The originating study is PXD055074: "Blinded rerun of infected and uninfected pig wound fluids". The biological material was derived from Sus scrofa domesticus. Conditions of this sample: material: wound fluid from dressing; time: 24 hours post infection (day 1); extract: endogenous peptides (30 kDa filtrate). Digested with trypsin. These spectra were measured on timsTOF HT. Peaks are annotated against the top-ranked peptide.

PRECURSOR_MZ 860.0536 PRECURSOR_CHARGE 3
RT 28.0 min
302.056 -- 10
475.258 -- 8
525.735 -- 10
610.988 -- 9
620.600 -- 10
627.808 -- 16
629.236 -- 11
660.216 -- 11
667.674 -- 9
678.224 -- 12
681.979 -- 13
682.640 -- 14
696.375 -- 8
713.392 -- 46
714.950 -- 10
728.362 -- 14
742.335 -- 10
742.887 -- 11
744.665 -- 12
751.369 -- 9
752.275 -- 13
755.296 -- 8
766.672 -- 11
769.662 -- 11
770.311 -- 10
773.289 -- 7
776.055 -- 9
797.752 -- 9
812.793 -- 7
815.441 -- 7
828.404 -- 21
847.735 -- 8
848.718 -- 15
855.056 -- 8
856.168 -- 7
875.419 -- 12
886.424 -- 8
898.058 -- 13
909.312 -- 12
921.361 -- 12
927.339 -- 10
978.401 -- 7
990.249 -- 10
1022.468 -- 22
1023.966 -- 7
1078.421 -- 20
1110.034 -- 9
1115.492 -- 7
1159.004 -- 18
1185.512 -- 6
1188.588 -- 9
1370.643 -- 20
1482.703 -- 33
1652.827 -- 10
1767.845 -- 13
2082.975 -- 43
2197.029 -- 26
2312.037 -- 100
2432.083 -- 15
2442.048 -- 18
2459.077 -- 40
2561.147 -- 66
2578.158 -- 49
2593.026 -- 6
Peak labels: b6 = 713.392 | b11^2 = 627.808 | b13 +DL = 1482.703 | b15 +GL = 1652.827 | b16 +D = 1767.845 | b20 = 2197.029 | b21 +D = 2312.037 | b22 +F = 2459.077 | y8-NH3 = 909.312 | y10-H2O = 1078.421 | b6-NH3 = 696.375 | b16-H2O^2 = 875.419 | b22-NH3 = 2442.048 | p = 2578.158
Proposed sequence: SLERNLPSDNQDLGLDGQEDDFT
Match probability: 90%
Modified residues: none | Elemental formula: C106H164N30O45 | Error: -3.0 ppm | Share of listed intensity explained: 39% | Source protein: Serglycin (SRGN, A0A0B8RT48) | Location: 128-150 | Organism: Sus scrofa | Peptide ends: one end was not made by the enzyme | Residues the ladder does not order: S1-L6, P7-Q11, D12-L13, G14-L15, G17-D20